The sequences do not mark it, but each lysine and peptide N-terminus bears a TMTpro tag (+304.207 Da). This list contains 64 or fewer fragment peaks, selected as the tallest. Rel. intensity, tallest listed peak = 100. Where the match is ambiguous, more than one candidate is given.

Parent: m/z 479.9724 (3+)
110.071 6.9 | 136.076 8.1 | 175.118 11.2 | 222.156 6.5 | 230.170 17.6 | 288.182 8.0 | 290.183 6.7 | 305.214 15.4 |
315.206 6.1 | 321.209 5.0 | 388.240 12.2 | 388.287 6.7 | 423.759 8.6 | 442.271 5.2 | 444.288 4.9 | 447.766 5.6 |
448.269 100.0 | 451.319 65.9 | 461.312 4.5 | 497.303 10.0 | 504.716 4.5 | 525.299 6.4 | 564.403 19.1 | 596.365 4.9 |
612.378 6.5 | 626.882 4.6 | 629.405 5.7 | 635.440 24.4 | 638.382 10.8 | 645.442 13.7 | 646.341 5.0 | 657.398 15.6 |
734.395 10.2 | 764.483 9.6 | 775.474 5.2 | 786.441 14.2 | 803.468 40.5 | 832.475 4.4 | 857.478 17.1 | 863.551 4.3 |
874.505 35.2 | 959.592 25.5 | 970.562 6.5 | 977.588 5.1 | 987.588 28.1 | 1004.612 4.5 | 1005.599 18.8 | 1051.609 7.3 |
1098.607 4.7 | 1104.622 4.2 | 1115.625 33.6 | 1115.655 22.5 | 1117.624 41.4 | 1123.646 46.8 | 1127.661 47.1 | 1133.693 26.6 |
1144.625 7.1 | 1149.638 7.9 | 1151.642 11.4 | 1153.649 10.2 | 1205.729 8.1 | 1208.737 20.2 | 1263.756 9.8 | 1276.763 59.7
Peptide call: RNVEAIK
Estimated confidence: very high, 99%
Theoretical neutral mass: 1436.8960 Da
Error: -0.5 ppm
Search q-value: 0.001
Protein match: Myosin-1 (Myh1, Q5SX40)
Residues: 1839-1845
Taxon: Mus musculus
Neutral mass: 1436.895 Da
Stretches of unproven order: none
Marked peaks:
110.071 6.9 none | 136.076 8.1 none | 175.118 11.2 none | 222.156 6.5 none | 230.170 17.6 none | 288.182 8.0 b2^2 | 290.183 6.7 none | 305.214 15.4 whole tag |
315.206 6.1 none | 321.209 5.0 none | 388.240 12.2 none | 388.287 6.7 none | 423.759 8.6 none | 442.271 5.2 none | 444.288 4.9 none | 447.766 5.6 none |
448.269 100.0 none | 451.319 65.9 y1 | 461.312 4.5 b1 | 497.303 10.0 none | 504.716 4.5 none | 525.299 6.4 none | 564.403 19.1 y2 | 596.365 4.9 none |
612.378 6.5 none | 626.882 4.6 none | 629.405 5.7 none | 635.440 24.4 y3 | 638.382 10.8 none | 645.442 13.7 none | 646.341 5.0 none | 657.398 15.6 b3-NH3 |
734.395 10.2 none | 764.483 9.6 y4 | 775.474 5.2 a4 | 786.441 14.2 b4-NH3 | 803.468 40.5 b4 | 832.475 4.4 none | 857.478 17.1 b5-NH3 | 863.551 4.3 y5 |
874.505 35.2 b5 | 959.592 25.5 a6 | 970.562 6.5 b6-NH3 | 977.588 5.1 y6 | 987.588 28.1 b6 | 1004.612 4.5 none | 1005.599 18.8 none | 1051.609 7.3 none |
1098.607 4.7 none | 1104.622 4.2 none | 1115.625 33.6 none | 1115.655 22.5 none | 1117.624 41.4 none | 1123.646 46.8 none | 1127.661 47.1 none | 1133.693 26.6 none |
1144.625 7.1 none | 1149.638 7.9 none | 1151.642 11.4 none | 1153.649 10.2 none | 1205.729 8.1 none | 1208.737 20.2 none | 1263.756 9.8 none | 1276.763 59.7 none

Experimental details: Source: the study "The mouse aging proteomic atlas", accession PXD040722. The biological material was derived from Mus musculus. Conditions of this sample: strain: C57BL/6J; genotype: wild type; mixed in run: ages 6, 15, 24 and 30 months. Proteolysis was carried out with trypsin. The instrument in this experiment was Orbitrap Fusion Lumos.